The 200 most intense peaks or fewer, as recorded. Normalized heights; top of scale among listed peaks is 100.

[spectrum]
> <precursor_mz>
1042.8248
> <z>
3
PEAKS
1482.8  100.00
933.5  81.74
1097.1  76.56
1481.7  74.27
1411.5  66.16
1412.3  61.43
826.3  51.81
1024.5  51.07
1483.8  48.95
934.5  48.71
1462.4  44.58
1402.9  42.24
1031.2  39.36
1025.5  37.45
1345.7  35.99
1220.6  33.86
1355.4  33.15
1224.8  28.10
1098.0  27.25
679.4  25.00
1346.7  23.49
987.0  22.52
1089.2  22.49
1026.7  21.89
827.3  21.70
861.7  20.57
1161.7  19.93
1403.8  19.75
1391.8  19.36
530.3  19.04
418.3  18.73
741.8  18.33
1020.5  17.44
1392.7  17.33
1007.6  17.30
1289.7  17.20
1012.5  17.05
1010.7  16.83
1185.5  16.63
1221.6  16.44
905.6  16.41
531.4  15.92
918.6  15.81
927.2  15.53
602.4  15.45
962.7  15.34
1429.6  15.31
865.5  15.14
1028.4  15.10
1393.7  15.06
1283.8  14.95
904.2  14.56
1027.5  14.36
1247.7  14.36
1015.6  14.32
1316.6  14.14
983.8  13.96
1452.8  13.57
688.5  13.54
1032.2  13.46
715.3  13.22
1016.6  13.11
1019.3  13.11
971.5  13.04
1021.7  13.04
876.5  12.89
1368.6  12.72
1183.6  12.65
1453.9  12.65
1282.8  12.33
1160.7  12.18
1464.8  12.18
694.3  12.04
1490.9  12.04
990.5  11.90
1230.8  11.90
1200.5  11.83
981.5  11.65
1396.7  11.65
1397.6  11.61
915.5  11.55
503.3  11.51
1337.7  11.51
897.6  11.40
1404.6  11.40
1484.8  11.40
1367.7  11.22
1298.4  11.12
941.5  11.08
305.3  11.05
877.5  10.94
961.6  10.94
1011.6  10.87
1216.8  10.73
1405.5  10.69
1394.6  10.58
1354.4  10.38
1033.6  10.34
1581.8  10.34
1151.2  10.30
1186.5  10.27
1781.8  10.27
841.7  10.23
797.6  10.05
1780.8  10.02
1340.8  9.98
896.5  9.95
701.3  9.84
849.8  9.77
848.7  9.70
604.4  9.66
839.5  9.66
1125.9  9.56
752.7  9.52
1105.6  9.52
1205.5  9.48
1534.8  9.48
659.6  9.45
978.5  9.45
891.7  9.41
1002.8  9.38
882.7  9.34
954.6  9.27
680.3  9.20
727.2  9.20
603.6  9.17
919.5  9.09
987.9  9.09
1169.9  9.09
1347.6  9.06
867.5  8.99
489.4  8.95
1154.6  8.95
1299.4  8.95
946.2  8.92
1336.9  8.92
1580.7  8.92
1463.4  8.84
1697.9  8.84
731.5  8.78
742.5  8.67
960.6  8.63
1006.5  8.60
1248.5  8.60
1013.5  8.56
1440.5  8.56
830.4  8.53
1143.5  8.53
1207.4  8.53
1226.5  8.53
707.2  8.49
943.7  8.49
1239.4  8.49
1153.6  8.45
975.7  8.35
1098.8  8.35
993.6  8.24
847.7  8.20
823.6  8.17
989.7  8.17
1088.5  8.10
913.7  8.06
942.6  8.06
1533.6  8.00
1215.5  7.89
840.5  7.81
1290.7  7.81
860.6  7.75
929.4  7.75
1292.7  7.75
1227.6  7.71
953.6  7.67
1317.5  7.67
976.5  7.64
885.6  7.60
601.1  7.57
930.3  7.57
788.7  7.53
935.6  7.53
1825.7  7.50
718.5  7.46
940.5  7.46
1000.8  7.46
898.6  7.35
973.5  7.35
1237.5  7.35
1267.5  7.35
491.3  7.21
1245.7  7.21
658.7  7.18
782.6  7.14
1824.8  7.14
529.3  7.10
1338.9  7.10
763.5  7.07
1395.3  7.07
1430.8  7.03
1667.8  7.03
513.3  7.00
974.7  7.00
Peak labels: 305.3 y3 +TGK | 418.3 y4 +I | 876.5 y8 | 933.5 y9 +G | 1160.7 y11 +NL | 1289.7 y12 +E | 1533.6 y14 +ED | 905.6 y16²⁺ +LY | 987.0 y17²⁺ +Y | 1534.8 y27²⁺ | 1153.6 b11 | 1316.6 b12 +Y | 658.7 b12²⁺ | 1429.6 b13 +L | 861.7 b15²⁺ +YE | 1097.1 b19²⁺ | 1247.7 b22²⁺ +GDE | 1411.5 b25²⁺ +TLI | 1345.7 b24-H2O²⁺ | 1143.5 y20²⁺ or y11-NH3 | 934.5 y9 M+1 | 1290.7 y12 M+1 | 1317.5 b12 M+1 | 1430.8 b13 M+1
First choice: GVDGFHVQNAQYLYEDENLGDETLITGK with an M+1 precursor
Posterior probability: 45%
Other candidates: GVDGFHVQNAQYLYEDEN(deam)LGDETLITGK [15%]; GVDGFHVQNAQ(deam)YLYEDENLGDETLITGK [10%]
Precursor neutral mass: 3125.453 Da (M+1 peak)

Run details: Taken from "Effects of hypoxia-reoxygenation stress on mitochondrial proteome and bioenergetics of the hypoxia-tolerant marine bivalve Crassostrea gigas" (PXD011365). Organism of origin: Magallana gigas. Enzyme used for proteolysis: trypsin. Fragments were measured at unit resolution, so match them within 0.5 m/z.